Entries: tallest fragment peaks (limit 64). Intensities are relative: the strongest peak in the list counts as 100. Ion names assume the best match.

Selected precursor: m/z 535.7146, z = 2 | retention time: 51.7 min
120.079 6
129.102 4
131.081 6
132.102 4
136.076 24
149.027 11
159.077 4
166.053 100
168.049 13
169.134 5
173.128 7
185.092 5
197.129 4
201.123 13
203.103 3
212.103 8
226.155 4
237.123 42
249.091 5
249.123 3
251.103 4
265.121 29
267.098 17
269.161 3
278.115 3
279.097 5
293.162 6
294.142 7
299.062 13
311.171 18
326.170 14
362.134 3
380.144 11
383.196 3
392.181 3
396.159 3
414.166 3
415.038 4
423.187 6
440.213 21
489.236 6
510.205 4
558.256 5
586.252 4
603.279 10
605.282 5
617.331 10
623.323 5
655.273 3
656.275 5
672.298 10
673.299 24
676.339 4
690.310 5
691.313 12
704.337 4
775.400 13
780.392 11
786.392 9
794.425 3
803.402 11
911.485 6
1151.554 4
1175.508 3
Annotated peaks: y1 +M(+15.99) 166.053, y2 +T 267.098, y3 +F 414.166, b2 +TY 265.121, b3 +D 380.144, y2-CH4SO 203.103, y2-H2O 249.091, y3-H2O 396.159, y5-H2O 510.205, b3-H2O 362.134, a2 237.123, int YGG 278.115, immonium F 120.079, immonium Y 136.076
Possible sequences: {"TYDYGGFTM(+15.99)": "99%"}
Modifications: oxidation on M9; Precursor mass error: +7.8 ppm; Bonds covered: 5 of 8; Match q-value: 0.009; Species: Homo sapiens

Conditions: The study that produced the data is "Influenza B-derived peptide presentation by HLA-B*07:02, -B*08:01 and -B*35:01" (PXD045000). The analysed material came from Homo sapiens. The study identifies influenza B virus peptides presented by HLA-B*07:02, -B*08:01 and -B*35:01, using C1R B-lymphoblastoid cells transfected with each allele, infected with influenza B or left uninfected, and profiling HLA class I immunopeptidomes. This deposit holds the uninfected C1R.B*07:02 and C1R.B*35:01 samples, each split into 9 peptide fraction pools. Undigested sample; no protease applied. These spectra were measured on Q Exactive.